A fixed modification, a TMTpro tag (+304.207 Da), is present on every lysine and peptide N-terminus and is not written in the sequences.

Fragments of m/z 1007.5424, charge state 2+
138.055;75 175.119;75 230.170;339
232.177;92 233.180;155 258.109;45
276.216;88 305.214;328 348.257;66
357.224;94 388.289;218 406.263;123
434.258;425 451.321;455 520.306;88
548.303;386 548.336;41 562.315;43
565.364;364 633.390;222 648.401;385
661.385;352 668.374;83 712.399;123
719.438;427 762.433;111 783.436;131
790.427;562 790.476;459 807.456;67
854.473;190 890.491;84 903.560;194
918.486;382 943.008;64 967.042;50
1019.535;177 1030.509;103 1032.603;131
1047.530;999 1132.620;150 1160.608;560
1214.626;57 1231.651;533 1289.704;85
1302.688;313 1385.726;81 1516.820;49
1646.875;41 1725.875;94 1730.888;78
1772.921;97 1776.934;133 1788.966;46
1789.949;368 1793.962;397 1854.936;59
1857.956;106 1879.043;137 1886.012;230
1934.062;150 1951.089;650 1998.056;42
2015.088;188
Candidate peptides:
  ENLEQEIAAM[Oxidation]NK - confident, 99%
Modifications: oxidation on M10
Molecular formula: C73[13C]14H146N18[15N]4O29S
Calculated mass: 2013.0698 Da
Mass error: +0.2 ppm
Explained intensity: 67%
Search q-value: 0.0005
Interpreted peaks: y1 = 451.32 | y2 = 565.36 | y3 = 712.40 | y4 = 783.44 | y5 = 854.47 | b1 = 434.26 | b2 = 548.30 | b3 = 661.39 | b4 = 790.43 | b5 = 918.49 | b6 = 1047.53 | b7 = 1160.61 | b8 = 1231.65 | b9 = 1302.69 | y2-NH3 = 548.34 | y3-CH4SO = 648.40 | y4-CH4SO = 719.44 | y5-CH4SO = 790.48 | y6-CH4SO = 903.56 | y7-CH4SO = 1032.60 | y9-CH4SO = 1289.70 | b6-NH3 = 1030.51 | b8-NH3 = 1214.63 | b10-CH4SO = 1385.73 | a1 = 406.26 | a2 = 520.31 | a3 = 633.39 | a4 = 762.43 | a5 = 890.49 | a6 = 1019.54 | a7 = 1132.62 | internal EQ = 258.11 | tag ion = 305.21

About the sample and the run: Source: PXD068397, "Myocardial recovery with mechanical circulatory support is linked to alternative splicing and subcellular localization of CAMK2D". Biological source: Homo sapiens. Cleavage enzyme: trypsin. Run on Q Exactive HF-X. Multiply charged fragments may be listed at their singly charged m/z, since the data were charge-deconvoluted.